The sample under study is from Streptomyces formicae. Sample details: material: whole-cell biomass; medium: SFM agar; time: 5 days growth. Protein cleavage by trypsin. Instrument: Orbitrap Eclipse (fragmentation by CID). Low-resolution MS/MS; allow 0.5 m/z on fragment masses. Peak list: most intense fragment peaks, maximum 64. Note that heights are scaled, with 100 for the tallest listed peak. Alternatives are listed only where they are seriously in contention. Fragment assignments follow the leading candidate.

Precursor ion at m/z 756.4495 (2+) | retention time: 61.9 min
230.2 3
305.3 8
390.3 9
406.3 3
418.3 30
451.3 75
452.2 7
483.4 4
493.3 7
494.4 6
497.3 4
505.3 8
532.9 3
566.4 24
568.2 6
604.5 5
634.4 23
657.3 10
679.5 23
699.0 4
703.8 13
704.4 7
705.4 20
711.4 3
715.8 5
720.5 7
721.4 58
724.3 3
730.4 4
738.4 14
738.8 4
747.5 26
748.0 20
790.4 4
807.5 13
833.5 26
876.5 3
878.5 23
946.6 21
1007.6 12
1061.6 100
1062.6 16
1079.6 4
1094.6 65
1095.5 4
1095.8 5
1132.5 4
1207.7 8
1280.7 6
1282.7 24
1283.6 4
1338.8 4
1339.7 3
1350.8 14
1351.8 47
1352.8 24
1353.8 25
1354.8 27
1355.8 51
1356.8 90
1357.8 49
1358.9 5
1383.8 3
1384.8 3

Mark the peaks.
y1 +K[TMTpro] = 451.3; y2 +D = 566.4; y3 +L = 679.5; y4 +Q = 807.5; y5 +A = 878.5; y6 +E = 1007.6; y7 +S = 1094.6; b1 +[TMTpro]-L = 418.3; b2 +S = 505.3; b3 +E = 634.4; b4 +A = 705.4; b5 +Q = 833.5; b6 +L = 946.6; b7 +D = 1061.6; y4-NH3 = 790.4; a1 = 390.3; precursor-H2O(2+) = 747.5; y1 13C = 452.2; b7 13C = 1062.6; y7 13C = 1095.5

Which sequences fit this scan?
[TMTpro]-LSEAQLDK[TMTpro]
How sure: very strong

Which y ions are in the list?
y1, y2, y3, y4, y5, y6 and y7.

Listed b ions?
b1, b2, b3, b4, b5, b6 and b7.

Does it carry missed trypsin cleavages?
The peptide contains none.

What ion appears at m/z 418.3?
The peak at m/z 418.3 belongs to b1, i.e. the first residue (L), charge 1+.